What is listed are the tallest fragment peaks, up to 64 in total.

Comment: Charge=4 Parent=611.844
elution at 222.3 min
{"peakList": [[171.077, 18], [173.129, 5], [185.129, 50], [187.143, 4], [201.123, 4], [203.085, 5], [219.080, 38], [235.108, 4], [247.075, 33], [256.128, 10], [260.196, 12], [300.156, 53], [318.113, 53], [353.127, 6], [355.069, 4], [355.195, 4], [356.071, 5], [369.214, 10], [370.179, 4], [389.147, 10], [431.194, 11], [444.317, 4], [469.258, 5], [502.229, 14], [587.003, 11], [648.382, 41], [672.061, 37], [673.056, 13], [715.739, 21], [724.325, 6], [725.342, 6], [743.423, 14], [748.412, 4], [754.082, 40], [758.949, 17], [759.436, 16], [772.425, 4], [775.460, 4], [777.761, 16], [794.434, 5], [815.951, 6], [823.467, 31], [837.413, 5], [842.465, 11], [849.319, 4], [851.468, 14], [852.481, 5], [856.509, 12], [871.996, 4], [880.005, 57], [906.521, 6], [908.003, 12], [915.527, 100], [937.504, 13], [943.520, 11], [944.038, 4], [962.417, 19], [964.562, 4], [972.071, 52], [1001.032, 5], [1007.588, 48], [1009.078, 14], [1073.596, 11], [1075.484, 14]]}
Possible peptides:
  LADMALALESARLLTWRAAMLK: 90%
Mods: none | Elemental formula: C109H186N30O29S2 | Calculated mass: 2443.3443 Da | Explained intensity: 70% | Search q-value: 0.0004 | Protein match: Short-chain specific acyl-CoA dehydrogenase, mitochondrial (Acads, Q07417) | Position in protein: 314-335 | Species: Mus musculus | Order taken from the database: S10-M20, L21-K22
Marked peaks: b(2) = 185.129, int MA = 203.085, int DM-CO = 219.080, int DM = 247.075, y(2) = 260.196, b(3) = 300.156, int ADM = 318.113, int ADMA = 389.147, b(4) = 431.194, b(5) = 502.229, y(15)+++ = 587.003, y(17)+++ = 648.382, y(18)+++ = 672.061, y(19)+++ = 715.739, y(20)+++ = 754.082, y(13)++ = 758.949, y(21)+++ = 777.761, y(14)++ = 823.467, y(15)++ = 880.005, y(16)-H2O++ = 906.521, y(16)++ = 915.527, y(17)++ = 972.071, y(18)++ = 1007.588

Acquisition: Sample origin: Mus musculus. Conditions of this sample: material: primary hepatocytes; genotype: liver-specific Cluh knockout. The proteins underwent trypsin digestion. Instrument = Q Exactive; fragmentation = HCD.